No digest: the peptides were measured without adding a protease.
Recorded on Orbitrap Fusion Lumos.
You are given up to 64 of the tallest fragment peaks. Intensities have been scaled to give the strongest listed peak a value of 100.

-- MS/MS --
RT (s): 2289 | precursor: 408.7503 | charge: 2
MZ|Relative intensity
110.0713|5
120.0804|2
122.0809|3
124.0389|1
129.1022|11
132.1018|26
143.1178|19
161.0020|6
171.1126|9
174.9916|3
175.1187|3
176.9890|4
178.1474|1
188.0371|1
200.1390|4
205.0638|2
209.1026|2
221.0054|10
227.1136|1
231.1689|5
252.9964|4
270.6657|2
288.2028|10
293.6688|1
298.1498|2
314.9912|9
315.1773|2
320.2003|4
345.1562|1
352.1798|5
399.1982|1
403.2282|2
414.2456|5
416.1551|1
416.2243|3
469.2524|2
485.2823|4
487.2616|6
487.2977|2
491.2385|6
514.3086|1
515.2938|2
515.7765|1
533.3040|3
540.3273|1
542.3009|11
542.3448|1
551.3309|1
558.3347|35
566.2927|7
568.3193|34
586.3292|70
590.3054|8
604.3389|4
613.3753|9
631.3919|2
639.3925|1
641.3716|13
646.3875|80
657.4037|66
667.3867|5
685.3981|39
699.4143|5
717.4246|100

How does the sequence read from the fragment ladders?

A precursor at m/z 408.7503 with charge 2+ means a neutral mass of 815.486 Da.

From a start of water plus a proton (19.018), the y ions read from the C-terminal end:
y1 132.1018: +113.0840 = L/I
y2 231.1689: +99.0671 = V
y? 646.3875: +415.2186 = a stretch of undetermined residues
y? 717.4246: +71.0371 = A
Mass difference, last y ion to MH+: 99.07 = V

Reading the b ions from the N-terminus, with a proton (1.007) as the start:
b2 171.1126: +170.1053 = tentatively A + V, or G + L/I, order unknown
b4 414.2456: +243.1330 = tentatively D + K, or R + S, order unknown
b5 485.2823: +71.0367 = A
b6 586.3292: +101.0469 = T
b7 685.3981: +99.0689 = V
Last b ion to whole peptide (MH+, less water): 113.08 = L/I

These singly charged ions give only part of the sequence: VA[243.1330 Da]ATVL. I and L are not distinguished.

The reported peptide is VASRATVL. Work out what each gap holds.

243.1330 = SR (calculated 243.133)
The whole peptide comes to 815.487 Da, against 815.486 measured.

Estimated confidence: very high, 99%
Peak annotations:
| m/z | ion |
|---|---|
| 132.1018 | y1 |
| 143.1178 | a2 |
| 171.1126 | b2 |
| 231.1689 | y2 |
| 293.6688 | b6(2+) |
| 315.1773 | int. ASR |
| 414.2456 | b4 |
| 416.2243 | int. SRAT |
| 485.2823 | b5 |
| 558.3347 | a6 |
| 568.3193 | b6-H2O |
| 586.3292 | b6 |
| 646.3875 | y6 |
| 657.4037 | a7 |
| 667.3867 | b7-H2O |
| 685.3981 | b7 |
| 699.4143 | y7-H2O |
| 717.4246 | y7 |